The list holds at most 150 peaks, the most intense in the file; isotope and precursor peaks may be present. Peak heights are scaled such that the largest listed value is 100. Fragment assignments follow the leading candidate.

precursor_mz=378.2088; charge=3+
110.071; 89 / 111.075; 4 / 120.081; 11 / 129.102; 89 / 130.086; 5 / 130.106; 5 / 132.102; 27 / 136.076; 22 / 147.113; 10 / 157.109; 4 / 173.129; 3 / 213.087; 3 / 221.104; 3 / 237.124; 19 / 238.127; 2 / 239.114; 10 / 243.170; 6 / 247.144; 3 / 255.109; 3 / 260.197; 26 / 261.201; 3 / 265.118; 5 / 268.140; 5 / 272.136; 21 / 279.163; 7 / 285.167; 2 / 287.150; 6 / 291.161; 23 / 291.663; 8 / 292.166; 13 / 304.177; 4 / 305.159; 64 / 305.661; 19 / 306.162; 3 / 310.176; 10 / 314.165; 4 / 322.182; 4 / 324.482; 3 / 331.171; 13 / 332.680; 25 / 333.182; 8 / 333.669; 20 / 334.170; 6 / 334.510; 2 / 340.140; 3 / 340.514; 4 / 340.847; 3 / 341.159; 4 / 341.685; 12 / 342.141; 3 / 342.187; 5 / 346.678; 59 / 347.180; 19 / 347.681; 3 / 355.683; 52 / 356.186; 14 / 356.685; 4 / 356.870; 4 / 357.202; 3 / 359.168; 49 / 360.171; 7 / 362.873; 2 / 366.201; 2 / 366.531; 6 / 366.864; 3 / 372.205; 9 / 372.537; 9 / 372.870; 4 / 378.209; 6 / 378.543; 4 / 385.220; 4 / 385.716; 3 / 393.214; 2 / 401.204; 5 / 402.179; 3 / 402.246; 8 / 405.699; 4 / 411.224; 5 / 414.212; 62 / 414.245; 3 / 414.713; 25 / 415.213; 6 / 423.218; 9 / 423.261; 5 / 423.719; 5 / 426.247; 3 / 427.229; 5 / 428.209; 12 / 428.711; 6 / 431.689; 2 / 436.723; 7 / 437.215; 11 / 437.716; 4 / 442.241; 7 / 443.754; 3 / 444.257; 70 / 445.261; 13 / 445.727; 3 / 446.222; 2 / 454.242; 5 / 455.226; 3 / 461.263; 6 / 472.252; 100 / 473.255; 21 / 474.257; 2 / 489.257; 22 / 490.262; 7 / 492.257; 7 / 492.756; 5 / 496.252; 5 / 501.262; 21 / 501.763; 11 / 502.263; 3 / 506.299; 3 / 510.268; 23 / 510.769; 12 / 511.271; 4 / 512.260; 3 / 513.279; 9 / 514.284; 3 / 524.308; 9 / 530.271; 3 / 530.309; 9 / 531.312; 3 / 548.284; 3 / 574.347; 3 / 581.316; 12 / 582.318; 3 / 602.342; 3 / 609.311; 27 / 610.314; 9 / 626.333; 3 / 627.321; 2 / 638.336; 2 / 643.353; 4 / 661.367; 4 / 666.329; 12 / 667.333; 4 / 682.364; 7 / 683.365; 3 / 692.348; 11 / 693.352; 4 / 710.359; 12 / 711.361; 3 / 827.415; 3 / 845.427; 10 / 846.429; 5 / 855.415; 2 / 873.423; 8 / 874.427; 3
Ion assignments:
132.102 y1 +L
260.197 y2 +K
423.261 y3 +Y
524.308 y4 +T
661.367 y5 +H
272.136 b2 +RD
359.168 b3 +S
472.252 b4 +L
609.311 b5 +H
305.159 b5++
710.359 b6 +T
355.683 b6++
873.423 b7 +Y
437.215 b7++
501.262 b8++ +K
243.170 y2-NH3
506.299 y4-H2O
643.353 y5-H2O
322.182 y5-H2O++
255.109 b2-NH3
341.159 b3-H2O
342.141 b3-NH3
454.242 b4-H2O
455.226 b4-NH3
692.348 b6-H2O
346.678 b6-H2O++
855.415 b7-H2O
428.209 b7-H2O++
492.257 b8-H2O++
331.171 a3
444.257 a4
581.316 a5
682.364 a6
845.427 a7
372.205 p-H2O+++
372.537 p-NH3+++
378.209 p+++
221.104 int. HT-H2O
237.124 int. TY-CO
239.114 int. HT
265.118 int. TY
292.166 int. YK
393.214 int. TYK
402.179 int. HTY
530.271 int. HTYK
110.071 imm H
136.076 imm Y
111.075 imm H iso1
238.127 int. TY-CO iso1
261.201 y2 iso1
305.661 b5++ iso1
306.162 b5++ iso2
347.180 b6-H2O++ iso1
347.681 b6-H2O++ iso2
356.186 b6++ iso1
356.685 b6++ iso2
360.171 b3 iso1
372.870 p-NH3+++ iso1
378.543 p+++ iso1
428.711 b7-H2O++ iso1
437.716 b7++ iso1
445.261 a4 iso1
473.255 b4 iso1
474.257 b4 iso2
492.756 b8-H2O++ iso1
501.763 b8++ iso1
502.263 b8++ iso2
582.318 a5 iso1
610.314 b5 iso1
683.365 a6 iso1
693.352 b6-H2O iso1
711.361 b6 iso1
846.429 a7 iso1
874.427 b7 iso1
Leading candidate: RDSLHTYKL (high, 99%)
Modifications: none | Error: +0.8 ppm | Bonds covered: 7 of 8 | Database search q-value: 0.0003 | Source protein: Pleckstrin homology domain-containing family A member 6 (PLEKHA6, Q9Y2H5) | Residues: 517-525 | Organism: Homo sapiens | Residues whose order the peaks leave open: R1-D2

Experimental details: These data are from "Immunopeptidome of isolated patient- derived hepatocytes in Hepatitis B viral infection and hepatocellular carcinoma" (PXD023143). Source species: Homo sapiens. The sample: extract: HLA-I bound peptides (immunoprecipitation). Was there a digestion step? No, the peptides were measured without protease treatment. Fragmentation by HCD; spectra measured on Orbitrap Fusion Lumos.